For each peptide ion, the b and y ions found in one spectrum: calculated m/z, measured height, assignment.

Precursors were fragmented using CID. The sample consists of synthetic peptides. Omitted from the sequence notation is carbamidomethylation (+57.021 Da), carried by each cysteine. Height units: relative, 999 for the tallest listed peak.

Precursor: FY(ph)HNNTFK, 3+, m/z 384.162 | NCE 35
147.113 70 y1
264.586 100 b3^2
294.181 100 y2
312.161 40 y5^2
321.607 150 b4^2
378.629 999 b5^2
391.105 20 b2
395.229 120 y3
429.153 30 b6^2
502.205 350 y7^2
509.272 80 y4
528.164 120 b3
623.315 40 y5
642.207 20 b4
857.298 20 b6

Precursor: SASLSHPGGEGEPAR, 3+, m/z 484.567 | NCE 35
159.076 60 b2
246.108 20 b3
343.209 40 y3
359.193 10 b4
435.209 120 y9^2
462.215 20 b10^2
472.251 40 y4
503.739 30 y10^2
529.273 10 y5
547.255 140 y11^2
555.247 20 b12^2
583.283 20 b6
603.797 120 y12^2
639.291 20 b14^2
647.313 999 y13^2
682.831 10 y14^2

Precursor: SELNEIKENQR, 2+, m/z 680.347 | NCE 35
217.082 70 b2
303.178 50 y2
330.166 50 b3
394.225 30 y6^2
417.220 260 y3
444.209 40 b4
458.746 20 y7^2
515.767 250 y8^2
529.262 30 b9^2
546.263 569 y4
572.309 999 y9^2
573.251 260 b5
636.831 50 y10^2
674.358 559 y5
686.336 30 b6
787.442 549 y6
814.430 10 b7
916.485 240 y7
943.473 100 b8
1030.528 200 y8
1057.516 20 b9
1143.612 60 y9
1185.575 40 b10

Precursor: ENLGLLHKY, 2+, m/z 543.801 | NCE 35
182.081 111 y1
244.093 222 b2
310.176 777 y2
357.177 111 b3
422.258 222 y7^2
447.235 555 y3
453.264 333 b8^2
479.279 333 y8^2
527.282 111 b5
560.319 555 y4
673.403 222 y5
730.425 999 y6
777.425 444 b7
843.509 333 y7
905.520 222 b8

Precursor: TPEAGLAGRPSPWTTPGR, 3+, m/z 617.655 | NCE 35
199.108 60 b2
266.148 10 y5^2
328.150 70 b3
329.193 30 y3
399.187 80 b4
407.714 50 y7^2
427.230 70 b9^2
430.241 30 y4
456.209 30 b5
499.756 30 y9^2
519.272 20 b11^2
531.289 60 y5
569.293 70 b6
577.807 30 y10^2
606.318 230 y11^2
640.330 40 b7
641.836 310 y12^2
660.838 20 b13^2
698.378 220 y13^2
711.362 20 b14^2
717.368 30 y6
726.889 999 y14^2
761.886 20 b15^2
762.408 649 y15^2
814.421 30 y7
826.929 549 y16^2
853.453 30 b9
875.455 60 y17^2
998.505 50 y9
1037.537 20 b11

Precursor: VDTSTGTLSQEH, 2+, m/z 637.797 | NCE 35
215.103 59 b2
285.119 88 y2
316.150 147 b3
403.182 59 b4
413.178 118 y3
436.709 88 y8^2
480.225 59 y9^2
500.210 852 y4
504.230 294 b5
530.749 735 y10^2
561.251 88 b6
588.262 264 y11^2
613.294 441 y5
662.299 59 b7
714.342 176 y6
771.363 999 y7
775.383 206 b8
862.415 118 b9
872.411 294 y8
959.443 235 y9
990.474 88 b10
1060.491 147 y10
1119.516 88 b11

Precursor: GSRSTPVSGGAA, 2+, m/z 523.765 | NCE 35
161.092 10 y2
218.114 10 y3
275.135 30 y4
301.162 10 b3
362.167 100 y5
443.723 160 b10^2
451.738 10 y10^2
461.235 150 y6
479.241 999 b11^2
489.242 140 b5
558.288 150 y7
685.363 270 b7
772.395 90 b8
829.416 40 b9
886.438 70 b10

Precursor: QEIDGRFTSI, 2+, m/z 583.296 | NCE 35
219.134 571 y2
258.108 285 b2
371.193 285 b3
454.745 571 y8^2
467.250 285 y4
486.219 143 b4
517.749 428 b9^2
680.373 714 y6
795.400 999 y7
908.484 571 y8

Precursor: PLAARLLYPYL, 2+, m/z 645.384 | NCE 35
211.144 10 b2
295.165 50 y2
392.218 490 y3
449.779 30 b8^2
498.305 150 b9^2
509.319 40 b5
555.281 549 y4
579.837 250 b10^2
596.858 20 y10^2
622.404 70 b6
735.488 639 b7
898.551 999 b8
937.551 10 y7
995.604 10 b9
1008.588 20 y8
1079.625 70 y9
1158.667 40 b10

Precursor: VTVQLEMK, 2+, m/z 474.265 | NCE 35
147.113 30 y1
201.123 250 b2
278.153 120 y2
300.192 20 b3
374.207 170 y6^2
407.196 100 y3
424.731 40 y7^2
428.250 60 b4
520.280 140 y4
541.334 40 b5
648.339 320 y5
670.377 80 b6
747.407 999 y6
801.417 60 b7
848.455 160 y7

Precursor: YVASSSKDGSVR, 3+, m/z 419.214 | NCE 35
263.139 120 b2
461.733 50 y9^2
497.252 999 y10^2
546.786 60 y11^2

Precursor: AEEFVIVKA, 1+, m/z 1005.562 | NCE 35
317.218 30 y3
330.130 100 b3
430.302 150 y4
477.198 180 b4
529.371 70 y5
576.266 609 b5
676.439 140 y6
689.350 999 b6
788.419 649 b7
805.482 150 y7
916.514 50 b8
934.524 60 y8

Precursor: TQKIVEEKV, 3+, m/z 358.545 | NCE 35
118.086 40 y1
230.114 220 b2
236.150 20 b4^2
246.181 40 y2
252.637 30 y4^2
285.684 130 b5^2
302.171 140 y5^2
350.205 290 b6^2
358.208 10 b3
375.224 160 y3
422.761 999 y7^2
471.293 360 b4
478.774 290 b8^2
486.790 490 y8^2
504.266 450 y4
570.361 40 b5
603.335 130 y5
699.404 20 b6
716.419 50 y6

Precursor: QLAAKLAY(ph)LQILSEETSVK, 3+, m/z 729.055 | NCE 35
333.213 20 y3
434.261 20 y4
526.781 10 b9^2
563.304 20 y5
590.810 50 b10^2
647.352 50 b11^2
692.346 50 y6
696.440 999 b7
703.894 60 b12^2
747.410 10 b13^2
779.378 100 y7
780.881 30 y13^2
892.462 80 y8
926.976 10 b16^2
972.508 20 y17^2
1005.546 30 y9
1020.027 20 b18^2